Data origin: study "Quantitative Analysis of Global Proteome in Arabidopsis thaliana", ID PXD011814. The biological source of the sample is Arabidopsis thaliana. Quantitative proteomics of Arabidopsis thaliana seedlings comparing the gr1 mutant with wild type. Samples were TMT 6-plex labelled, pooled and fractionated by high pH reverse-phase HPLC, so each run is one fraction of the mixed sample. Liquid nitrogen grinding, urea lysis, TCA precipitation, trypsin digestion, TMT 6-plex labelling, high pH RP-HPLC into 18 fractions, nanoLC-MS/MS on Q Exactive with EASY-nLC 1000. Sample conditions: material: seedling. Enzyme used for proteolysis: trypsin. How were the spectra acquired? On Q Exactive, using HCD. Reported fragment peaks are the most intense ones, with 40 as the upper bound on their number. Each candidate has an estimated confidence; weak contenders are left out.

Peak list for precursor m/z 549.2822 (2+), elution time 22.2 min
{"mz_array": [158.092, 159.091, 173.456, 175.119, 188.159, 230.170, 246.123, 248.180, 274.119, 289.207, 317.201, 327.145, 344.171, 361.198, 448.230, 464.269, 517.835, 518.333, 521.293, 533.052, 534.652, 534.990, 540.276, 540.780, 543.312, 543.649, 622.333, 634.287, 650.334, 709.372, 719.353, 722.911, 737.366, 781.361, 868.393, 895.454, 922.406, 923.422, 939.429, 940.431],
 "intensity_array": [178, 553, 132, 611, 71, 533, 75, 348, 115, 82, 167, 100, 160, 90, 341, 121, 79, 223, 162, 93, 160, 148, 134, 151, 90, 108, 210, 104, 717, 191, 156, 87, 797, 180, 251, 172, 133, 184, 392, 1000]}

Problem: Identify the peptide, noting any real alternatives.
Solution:
  (tmt)-SFGESWR (confidence 0.99)

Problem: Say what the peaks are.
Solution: 158.092 y1-NH3, 159.091 Imm-W, 175.119 y1, 230.170 tag ion, 246.123 int(SW-CO), 274.119 int(SW), 289.207 a1, 317.201 b1, 344.171 y2-NH3, 361.198 y2, 448.230 y3, 464.269 b2, 521.293 b3, 540.276 p-H2O^2+, 540.780 p-H2O^2+ isotope, 650.334 b4, 709.372 a5, 719.353 b5-H2O, 737.366 b5, 781.361 y6

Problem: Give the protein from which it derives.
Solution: VAMP-like protein YKT61 (YKT61, Q9ZRD6), residues 105 to 111; number of other genes with the same peptide: 1.

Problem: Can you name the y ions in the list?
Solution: y1, y2, y3 and y6.

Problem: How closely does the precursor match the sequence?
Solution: The error is -0.5 ppm, given a calculated m/z of 549.2825.